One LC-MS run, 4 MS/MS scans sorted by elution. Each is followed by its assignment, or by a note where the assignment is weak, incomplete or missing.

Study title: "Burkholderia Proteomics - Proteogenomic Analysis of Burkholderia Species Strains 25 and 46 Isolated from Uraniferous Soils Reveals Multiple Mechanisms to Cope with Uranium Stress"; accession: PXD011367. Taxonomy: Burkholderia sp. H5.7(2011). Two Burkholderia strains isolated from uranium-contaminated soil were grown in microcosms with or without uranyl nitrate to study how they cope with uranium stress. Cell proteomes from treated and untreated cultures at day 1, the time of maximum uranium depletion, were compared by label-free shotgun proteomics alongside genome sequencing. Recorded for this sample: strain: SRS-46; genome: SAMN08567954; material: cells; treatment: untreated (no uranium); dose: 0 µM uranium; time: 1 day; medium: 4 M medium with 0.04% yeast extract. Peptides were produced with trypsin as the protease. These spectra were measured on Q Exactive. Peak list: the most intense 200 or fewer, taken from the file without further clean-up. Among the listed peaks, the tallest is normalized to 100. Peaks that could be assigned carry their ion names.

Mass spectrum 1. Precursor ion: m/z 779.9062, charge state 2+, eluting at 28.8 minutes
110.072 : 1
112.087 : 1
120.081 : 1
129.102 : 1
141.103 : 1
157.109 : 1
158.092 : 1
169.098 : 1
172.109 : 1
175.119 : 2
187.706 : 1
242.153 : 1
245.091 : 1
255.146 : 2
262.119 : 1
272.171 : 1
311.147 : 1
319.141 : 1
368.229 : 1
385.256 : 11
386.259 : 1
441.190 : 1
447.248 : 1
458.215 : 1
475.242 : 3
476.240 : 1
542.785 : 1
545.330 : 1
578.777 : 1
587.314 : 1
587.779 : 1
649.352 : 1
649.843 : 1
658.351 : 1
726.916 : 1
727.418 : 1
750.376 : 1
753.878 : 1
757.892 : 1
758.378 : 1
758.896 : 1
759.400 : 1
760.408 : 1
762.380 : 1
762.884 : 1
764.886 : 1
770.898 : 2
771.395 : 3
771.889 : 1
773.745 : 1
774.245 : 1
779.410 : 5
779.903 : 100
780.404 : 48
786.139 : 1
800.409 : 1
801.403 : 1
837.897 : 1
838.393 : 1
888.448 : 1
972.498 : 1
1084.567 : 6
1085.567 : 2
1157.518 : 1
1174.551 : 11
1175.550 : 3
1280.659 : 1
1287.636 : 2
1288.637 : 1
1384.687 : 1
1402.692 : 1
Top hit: none found
Observed mass: 1557.798 Da

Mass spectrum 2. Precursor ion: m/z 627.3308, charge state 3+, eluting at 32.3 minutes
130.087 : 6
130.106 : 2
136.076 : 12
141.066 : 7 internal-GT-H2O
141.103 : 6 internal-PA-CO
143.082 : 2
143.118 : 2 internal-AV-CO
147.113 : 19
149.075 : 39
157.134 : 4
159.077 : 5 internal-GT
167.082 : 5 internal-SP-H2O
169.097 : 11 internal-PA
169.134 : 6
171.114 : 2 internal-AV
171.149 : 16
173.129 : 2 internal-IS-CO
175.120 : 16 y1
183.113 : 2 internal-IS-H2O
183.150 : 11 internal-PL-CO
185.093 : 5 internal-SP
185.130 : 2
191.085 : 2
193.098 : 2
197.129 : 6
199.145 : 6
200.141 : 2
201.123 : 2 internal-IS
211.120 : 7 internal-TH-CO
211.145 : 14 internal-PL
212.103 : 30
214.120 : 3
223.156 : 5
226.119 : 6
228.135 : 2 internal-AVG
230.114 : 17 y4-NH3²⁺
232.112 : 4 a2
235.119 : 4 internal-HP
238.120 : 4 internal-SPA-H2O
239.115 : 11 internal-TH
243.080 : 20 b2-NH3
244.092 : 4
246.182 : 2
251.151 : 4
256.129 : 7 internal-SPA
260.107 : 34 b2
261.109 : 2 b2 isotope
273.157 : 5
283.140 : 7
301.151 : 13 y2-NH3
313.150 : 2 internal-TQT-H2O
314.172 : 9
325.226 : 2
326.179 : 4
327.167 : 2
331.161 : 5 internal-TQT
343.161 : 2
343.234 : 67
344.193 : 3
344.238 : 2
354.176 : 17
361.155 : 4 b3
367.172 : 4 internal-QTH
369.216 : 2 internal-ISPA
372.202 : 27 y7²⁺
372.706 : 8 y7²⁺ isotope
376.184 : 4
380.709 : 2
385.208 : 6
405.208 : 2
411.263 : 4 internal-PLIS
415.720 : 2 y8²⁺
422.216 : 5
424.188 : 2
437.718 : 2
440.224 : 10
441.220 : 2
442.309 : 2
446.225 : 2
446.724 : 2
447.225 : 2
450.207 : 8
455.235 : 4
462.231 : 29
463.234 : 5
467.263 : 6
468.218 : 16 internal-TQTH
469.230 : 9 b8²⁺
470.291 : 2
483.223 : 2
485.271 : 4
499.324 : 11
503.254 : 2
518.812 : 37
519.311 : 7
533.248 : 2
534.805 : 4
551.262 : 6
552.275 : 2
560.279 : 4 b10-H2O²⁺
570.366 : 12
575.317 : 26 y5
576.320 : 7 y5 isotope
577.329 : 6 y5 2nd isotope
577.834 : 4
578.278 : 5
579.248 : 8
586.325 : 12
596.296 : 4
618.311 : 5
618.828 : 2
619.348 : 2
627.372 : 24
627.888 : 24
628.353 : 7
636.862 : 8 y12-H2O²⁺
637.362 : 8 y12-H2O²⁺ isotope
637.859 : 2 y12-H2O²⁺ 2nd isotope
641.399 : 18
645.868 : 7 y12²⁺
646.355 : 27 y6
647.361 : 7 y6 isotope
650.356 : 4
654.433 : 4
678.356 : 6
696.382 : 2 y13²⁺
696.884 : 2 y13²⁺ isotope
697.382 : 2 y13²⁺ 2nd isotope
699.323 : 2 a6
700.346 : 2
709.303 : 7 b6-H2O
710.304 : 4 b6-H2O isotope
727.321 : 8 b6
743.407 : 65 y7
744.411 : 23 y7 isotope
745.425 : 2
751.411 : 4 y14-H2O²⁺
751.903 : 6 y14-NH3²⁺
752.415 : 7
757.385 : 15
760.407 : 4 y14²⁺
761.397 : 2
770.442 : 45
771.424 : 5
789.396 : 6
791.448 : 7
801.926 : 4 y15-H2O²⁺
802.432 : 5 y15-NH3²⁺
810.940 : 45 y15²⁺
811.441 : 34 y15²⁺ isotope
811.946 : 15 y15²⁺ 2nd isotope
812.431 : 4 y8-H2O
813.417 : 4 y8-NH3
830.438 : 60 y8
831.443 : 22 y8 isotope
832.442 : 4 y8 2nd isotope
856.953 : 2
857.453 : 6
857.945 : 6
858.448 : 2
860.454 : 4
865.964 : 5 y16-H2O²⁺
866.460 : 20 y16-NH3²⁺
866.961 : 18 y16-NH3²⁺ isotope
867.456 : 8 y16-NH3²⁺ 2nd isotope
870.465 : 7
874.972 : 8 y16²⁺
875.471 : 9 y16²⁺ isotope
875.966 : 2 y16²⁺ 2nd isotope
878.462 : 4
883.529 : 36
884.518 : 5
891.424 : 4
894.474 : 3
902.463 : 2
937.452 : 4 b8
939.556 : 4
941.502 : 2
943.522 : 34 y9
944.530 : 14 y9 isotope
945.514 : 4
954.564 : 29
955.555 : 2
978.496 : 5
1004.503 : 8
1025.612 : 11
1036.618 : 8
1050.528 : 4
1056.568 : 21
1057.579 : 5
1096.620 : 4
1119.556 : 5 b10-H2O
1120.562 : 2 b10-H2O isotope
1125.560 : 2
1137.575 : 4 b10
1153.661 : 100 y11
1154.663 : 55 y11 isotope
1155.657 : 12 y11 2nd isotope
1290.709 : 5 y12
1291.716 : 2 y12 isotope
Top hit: MQTQTHPLISPAVGTE(me)R
ID confidence: 0.55
Not ruled out: something unlisted 0.45
Observed mass: 1878.971 Da

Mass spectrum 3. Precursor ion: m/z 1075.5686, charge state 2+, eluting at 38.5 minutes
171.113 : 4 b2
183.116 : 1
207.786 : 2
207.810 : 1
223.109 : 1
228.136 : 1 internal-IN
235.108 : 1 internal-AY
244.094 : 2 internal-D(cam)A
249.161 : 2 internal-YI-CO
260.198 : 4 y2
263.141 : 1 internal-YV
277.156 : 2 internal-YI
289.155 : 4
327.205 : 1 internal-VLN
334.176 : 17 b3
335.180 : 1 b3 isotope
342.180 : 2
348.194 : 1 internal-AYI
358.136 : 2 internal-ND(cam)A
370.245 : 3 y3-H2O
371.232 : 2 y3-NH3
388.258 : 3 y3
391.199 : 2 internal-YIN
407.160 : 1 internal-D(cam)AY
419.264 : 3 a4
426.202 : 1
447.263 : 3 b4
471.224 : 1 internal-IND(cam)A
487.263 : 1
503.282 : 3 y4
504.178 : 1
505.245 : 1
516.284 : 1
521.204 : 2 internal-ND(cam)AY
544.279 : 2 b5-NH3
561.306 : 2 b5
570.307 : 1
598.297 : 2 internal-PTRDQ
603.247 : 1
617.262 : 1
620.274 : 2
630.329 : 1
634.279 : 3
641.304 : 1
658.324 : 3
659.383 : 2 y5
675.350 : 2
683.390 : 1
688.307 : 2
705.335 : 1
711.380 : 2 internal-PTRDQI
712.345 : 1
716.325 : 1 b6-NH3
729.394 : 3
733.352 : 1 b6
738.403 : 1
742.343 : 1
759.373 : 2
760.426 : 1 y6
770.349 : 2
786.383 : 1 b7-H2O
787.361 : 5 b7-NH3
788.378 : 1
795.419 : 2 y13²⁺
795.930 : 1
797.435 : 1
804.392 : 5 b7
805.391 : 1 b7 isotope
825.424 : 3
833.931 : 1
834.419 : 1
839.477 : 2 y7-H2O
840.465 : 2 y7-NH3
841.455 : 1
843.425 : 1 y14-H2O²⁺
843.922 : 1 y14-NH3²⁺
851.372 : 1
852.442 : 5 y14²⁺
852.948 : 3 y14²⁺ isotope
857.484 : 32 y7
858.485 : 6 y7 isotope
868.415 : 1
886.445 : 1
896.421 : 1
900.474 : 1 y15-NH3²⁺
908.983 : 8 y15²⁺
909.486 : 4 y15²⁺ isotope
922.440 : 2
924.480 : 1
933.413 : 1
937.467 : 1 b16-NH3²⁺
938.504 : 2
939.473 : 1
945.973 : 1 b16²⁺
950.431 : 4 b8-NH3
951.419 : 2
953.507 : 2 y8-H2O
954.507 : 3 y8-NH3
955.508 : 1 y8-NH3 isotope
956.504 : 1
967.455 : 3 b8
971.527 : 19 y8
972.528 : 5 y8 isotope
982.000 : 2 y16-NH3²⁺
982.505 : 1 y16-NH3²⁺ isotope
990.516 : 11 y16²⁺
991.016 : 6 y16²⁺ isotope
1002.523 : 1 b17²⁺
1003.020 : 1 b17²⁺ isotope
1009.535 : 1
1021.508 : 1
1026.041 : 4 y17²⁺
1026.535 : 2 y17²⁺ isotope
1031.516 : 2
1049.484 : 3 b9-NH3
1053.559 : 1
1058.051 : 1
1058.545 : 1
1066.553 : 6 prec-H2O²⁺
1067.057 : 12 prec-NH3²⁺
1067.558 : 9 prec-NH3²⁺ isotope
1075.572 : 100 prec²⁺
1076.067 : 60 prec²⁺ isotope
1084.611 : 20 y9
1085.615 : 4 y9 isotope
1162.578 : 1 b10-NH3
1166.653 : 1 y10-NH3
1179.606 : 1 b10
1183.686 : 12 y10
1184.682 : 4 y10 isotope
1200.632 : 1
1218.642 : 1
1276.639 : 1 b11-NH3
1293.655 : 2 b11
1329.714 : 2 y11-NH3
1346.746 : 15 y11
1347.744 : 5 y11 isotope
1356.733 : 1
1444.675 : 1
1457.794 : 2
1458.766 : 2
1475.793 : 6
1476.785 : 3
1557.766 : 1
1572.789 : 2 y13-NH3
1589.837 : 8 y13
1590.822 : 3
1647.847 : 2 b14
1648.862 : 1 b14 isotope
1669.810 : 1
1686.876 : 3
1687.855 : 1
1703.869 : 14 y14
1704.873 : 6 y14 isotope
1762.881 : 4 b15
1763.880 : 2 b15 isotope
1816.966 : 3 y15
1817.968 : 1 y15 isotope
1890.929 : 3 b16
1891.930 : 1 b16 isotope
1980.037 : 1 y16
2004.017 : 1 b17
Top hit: VAYIND(cam)AYVLNPTRDQIK
ID confidence: 0.65
Not ruled out: VAYID(cam)NAYVLNPTRDQIK 0.05; something unlisted 0.30
Observed mass: 2149.123 Da

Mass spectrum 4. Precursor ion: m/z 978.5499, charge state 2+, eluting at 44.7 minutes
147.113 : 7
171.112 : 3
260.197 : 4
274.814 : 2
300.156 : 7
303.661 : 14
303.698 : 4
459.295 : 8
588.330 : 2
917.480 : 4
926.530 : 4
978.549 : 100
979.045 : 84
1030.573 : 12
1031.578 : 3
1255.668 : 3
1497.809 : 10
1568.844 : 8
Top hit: not identified
Observed mass: 1955.085 Da